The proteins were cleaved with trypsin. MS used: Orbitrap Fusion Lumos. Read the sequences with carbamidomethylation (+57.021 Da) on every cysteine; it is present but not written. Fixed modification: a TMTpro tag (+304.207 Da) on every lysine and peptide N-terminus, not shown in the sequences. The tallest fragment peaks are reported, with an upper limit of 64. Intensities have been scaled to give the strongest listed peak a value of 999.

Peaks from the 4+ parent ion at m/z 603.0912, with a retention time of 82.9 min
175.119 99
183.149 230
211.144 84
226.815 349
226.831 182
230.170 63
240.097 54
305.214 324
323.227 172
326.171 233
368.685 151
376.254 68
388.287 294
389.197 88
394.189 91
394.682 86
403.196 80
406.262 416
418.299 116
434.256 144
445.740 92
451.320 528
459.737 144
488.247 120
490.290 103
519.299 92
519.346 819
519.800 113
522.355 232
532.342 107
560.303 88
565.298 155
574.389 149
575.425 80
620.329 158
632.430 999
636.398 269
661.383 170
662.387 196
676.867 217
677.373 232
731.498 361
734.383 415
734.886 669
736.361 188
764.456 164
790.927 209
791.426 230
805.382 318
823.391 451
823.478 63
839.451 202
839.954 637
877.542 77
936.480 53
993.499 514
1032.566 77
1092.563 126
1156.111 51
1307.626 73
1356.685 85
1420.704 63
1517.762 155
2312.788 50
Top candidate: EMNGSLGVLAQQLQNAK, confident, 99%
Modified residues: only the fixed ones; Calculated mass: 2408.3343 Da; Precursor mass error: +0.6 ppm; Bonds covered: 12 of 16; Precursor neutral mass: 2408.336 Da; Order taken from the database: N3-G4, L9-Q12
Fragment annotation: tag ion (305.214), a1 (406.262), b1 (434.256), y1 (451.320), y2 (522.355), b2 (565.298), y3 (636.398), b4 (736.361), y4 (764.456), b5-H2O (805.382), b5 (823.391), y5 (877.542), b6 (936.480), b7 (993.499), b8 (1092.563)